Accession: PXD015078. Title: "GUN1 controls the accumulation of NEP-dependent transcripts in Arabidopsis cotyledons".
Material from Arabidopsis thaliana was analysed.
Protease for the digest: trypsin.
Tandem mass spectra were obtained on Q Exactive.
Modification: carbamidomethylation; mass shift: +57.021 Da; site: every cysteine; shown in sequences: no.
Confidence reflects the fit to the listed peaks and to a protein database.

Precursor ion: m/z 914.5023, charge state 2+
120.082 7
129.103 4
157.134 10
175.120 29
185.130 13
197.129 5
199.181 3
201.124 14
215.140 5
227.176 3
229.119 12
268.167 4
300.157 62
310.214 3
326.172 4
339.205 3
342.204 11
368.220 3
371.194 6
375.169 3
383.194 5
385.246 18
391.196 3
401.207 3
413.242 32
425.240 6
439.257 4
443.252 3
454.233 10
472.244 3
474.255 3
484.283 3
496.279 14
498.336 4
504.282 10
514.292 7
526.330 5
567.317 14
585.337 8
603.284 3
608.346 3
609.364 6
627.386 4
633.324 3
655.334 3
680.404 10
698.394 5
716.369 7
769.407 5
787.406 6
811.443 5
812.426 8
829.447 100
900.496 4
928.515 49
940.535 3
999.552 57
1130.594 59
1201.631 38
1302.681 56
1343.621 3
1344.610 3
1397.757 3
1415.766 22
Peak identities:
175.12 → y1 +R
391.20 → y3 +TD
504.28 → y4 +L
633.32 → y5 +E
928.52 → y8 +VPV
1130.59 → y10 +MA
1201.63 → y11 +A
1302.68 → y12 +T
1415.77 → y13 +L
185.13 → b2 +AI
300.16 → b3 +D
413.24 → b4 +I
526.33 → b5 +L
829.45 → b8 +TAM
900.50 → b9 +A
999.55 → b10 +V
812.43 → y7-NH3
1397.76 → y13-H2O
609.36 → b6-H2O
680.40 → b7-H2O
811.44 → b8-H2O
157.13 → a2
385.25 → a4
197.13 → int. VP
199.18 → int. IL-CO
201.12 → int. ID-CO
215.14 → int. LT
227.18 → int. IL
229.12 → int. ID
268.17 → int. AVP
326.17 → int. PVE
342.20 → int. IDI
375.17 → int. TAMA
425.24 → int. VPVE
439.26 → int. PVEL
443.25 → int. DILT
655.33 → int. PVELTD
Peptide: AIDILTAMAVPVELTDR
Probability correct: 99%
Could also be: none
PTMs: none
Molecular formula: C80H138N20O26S
Calculated monoisotopic mass: 1826.9812 Da
Matched intensity: 83%
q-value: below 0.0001
Observed mass: 1826.990 Da